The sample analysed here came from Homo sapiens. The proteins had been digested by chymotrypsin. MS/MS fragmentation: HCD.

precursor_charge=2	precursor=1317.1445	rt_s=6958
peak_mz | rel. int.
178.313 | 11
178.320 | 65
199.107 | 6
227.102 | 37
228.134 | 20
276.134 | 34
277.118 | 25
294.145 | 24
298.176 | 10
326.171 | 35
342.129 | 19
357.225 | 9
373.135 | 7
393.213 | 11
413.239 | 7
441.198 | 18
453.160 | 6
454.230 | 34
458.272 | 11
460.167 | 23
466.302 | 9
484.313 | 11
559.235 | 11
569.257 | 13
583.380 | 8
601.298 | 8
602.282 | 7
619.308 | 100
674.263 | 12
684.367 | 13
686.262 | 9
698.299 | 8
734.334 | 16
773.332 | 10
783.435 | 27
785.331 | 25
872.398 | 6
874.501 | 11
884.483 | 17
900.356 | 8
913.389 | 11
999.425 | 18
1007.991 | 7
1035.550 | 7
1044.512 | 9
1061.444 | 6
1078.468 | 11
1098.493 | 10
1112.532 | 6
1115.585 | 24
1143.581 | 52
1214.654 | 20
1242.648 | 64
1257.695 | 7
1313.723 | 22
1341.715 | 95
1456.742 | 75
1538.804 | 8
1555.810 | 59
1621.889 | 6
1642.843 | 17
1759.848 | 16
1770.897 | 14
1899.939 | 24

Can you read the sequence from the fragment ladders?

Precursor (2+) at m/z 1317.1445: neutral mass 2632.274 Da.

From the C-terminus, the y series, with water plus one proton (19.018) as its origin:
y2 294.145: +275.127 = a mass that would fit F + Q, or K + M(+15.99)
y3 393.213: +99.068 = V
y5 619.308: +226.095 = a mass that would fit E + P
y6 734.334: +115.026 = D
y 1078.468: +344.134 = a gap (residues unknown)
Subtract the last y ion from the whole peptide (MH+): 1554.81 = a gap (residues unknown)

b series from the N-terminal end, starting value H+ (1.007):
b 357.225: +356.218 = a gap (residues unknown)
b 458.272: +101.047 = T
b 684.367: +226.095 = a mass that would fit E + P
b 783.435: +99.068 = V
b 884.483: +101.048 = T
b 1044.512: +160.029 = C(+57.02)
b 1143.581: +99.069 = V
b 1242.648: +99.067 = V
b 1341.715: +99.067 = V
b 1456.742: +115.027 = D
b 1555.810: +99.068 = V
b 1642.843: +87.033 = S
b 1770.897: +128.054 = Q
b 1899.939: +129.042 = E

So far the sequence reads [gap 356.218]T[gap 226.095]VTC[Carbamidomethyl]VVVDVSQED[gap 226.095]V[gap 275.127], with masses in place of the unread parts.

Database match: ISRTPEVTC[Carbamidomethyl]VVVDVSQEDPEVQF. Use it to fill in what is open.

ISR weighs 356.217, for the gap of 356.218.
PE weighs 226.095, for the gap of 226.095.
PE weighs 226.095, for the gap of 226.095.
QF weighs 275.127, for the gap of 275.127.
Whole peptide: calculated 2632.269 Da, measured 2632.274.

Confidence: 99%
Identified fragments: 199.107 (internal TP), 227.102 (internal PE), 228.134 (internal VQ), 276.134 (y2-H2O), 277.118 (y2-NH3), 294.145 (y2), 326.171 (internal PEV), 342.129 (internal EDP), 357.225 (b3), 373.135 (internal QED), 393.213 (y3), 413.239 (internal VVVD), 441.198 (internal DPEV), 454.230 (internal PEVQ), 458.272 (b4), 460.167 (internal SQED), 601.298 (y5-H2O), 602.282 (y5-NH3), 619.308 (y5), 684.367 (b6), 734.334 (y6), 783.435 (b7), 884.483 (b8), 1007.991 (b18++), 1044.512 (b9), 1061.444 (y9-NH3), 1078.468 (y9), 1112.532 (b20-NH3++), 1115.585 (a10), 1143.581 (b10), 1214.654 (a11), 1242.648 (b11), 1313.723 (a12), 1341.715 (b12), 1456.742 (b13), 1555.810 (b14), 1642.843 (b15), 1770.897 (b16), 1899.939 (b17)